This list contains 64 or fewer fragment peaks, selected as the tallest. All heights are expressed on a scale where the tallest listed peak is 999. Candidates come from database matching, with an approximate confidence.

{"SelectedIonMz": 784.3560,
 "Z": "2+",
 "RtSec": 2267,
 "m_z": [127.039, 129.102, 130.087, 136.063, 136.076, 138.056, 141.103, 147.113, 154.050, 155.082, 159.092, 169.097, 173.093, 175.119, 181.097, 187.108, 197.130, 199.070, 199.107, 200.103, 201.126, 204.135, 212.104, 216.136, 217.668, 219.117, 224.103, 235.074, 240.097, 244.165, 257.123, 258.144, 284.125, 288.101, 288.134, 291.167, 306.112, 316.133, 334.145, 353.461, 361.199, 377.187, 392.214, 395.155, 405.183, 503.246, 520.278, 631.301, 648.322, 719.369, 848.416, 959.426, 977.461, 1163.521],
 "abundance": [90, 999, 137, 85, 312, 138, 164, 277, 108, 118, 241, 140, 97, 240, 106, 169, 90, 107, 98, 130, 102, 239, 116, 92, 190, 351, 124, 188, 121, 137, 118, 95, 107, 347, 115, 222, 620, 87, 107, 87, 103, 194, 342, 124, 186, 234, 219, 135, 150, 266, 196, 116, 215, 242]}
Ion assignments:
129.102,y1-H2O
130.087,y1-NH3
147.113,y1
159.092,immonium W
187.108,y2-NH3
200.103,int AQ
204.135,y2
235.074,int SM[+15.9949]
257.123,int QQ
288.101,b3-H2O
291.167,y3
306.112,b3
316.133,int SM[+15.9949]V-H2O
334.145,int SM[+15.9949]V
377.187,a4
392.214,y4
405.183,b4
503.246,y5-NH3
520.278,y5
631.301,y6-NH3
648.322,y6
719.369,y7
848.416,y8
959.426,y9-H2O
977.461,y9
1163.521,y10
Candidate peptides:
* ASM[+15.9949]VWEEAQQTSGK [99%]
Modified residues: oxidation on M3; Formula: C65H102N18O25S; Monoisotopic mass: 1566.6984 Da; Precursor mass error: -0.6 ppm; Intensity explained: 63%; Bond coverage: 11 of 13; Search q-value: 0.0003; Residues whose order the peaks leave open: A1-M3

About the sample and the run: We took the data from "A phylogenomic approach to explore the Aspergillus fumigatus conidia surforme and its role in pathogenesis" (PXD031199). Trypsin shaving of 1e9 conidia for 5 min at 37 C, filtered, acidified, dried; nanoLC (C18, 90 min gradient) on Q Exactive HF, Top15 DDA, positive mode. Recorded for this sample: material: conidial surface peptides (trypsin shaving); medium: potato dextrose agar. The enzyme used for digestion was trypsin. Acquired on Q Exactive HF.